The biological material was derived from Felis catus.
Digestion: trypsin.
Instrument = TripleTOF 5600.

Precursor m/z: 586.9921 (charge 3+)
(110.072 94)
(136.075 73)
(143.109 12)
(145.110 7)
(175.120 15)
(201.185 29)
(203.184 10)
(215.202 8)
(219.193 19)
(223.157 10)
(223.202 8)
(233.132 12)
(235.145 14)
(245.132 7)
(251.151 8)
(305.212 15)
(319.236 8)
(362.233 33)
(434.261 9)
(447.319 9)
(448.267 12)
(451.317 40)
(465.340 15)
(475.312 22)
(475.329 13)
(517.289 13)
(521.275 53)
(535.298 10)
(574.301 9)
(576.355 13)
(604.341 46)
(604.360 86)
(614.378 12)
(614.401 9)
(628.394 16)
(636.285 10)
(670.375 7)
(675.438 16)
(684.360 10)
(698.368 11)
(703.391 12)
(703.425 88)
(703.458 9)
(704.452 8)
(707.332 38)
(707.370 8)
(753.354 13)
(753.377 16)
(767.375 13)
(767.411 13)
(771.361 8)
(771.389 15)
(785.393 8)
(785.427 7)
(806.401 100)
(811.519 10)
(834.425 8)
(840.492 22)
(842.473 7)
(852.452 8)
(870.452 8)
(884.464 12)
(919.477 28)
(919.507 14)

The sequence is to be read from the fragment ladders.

In neutral form, the 3+ precursor at m/z 586.9921 has a mass of 1757.954 Da.

y ladder, read from the C-terminal end, beginning with water plus a proton (19.018):
y1 175.120: +156.102 = R
y 521.275: +346.155 = an open gap
y 636.285: +115.010 = D
y 707.332: +71.047 = A
y 806.401: +99.069 = V
y 919.477: +113.076 = L/I
The last y ion falls 839.48 short of MH+, which corresponds to an open gap

Reading from the N-terminal end, the b series starts at a proton (1.007):
b1 362.233: +361.226 = G with the terminal +304.21
b2 475.312: +113.079 = L/I
b3 604.360: +129.048 = E
b4 703.425: +99.065 = V
b5 840.492: +137.067 = H

What the steps support is (itraq8)-GLEVHLVAD<346.155>R; they leave the rest open. I and L are not distinguished.

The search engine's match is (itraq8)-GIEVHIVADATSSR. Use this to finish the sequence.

346.155 = ATSS (calculated 346.149)
Total: 1757.958 Da calculated, 1757.954 Da from the precursor.

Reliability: 0.99
Annotation: 110.07: immonium H, 175.12: y1+, 223.16: int HI-CO, 251.15: int HI, 305.21: intact tag, 362.23: b1+, 447.32: a2+, 475.31: b2+, 521.28: y5+, 576.36: a3+, 604.36: b3+, 636.29: y6+, 675.44: a4+, 703.43: b4+, 707.33: y7+, 806.40: y8+, 840.49: b5+, 919.48: y9+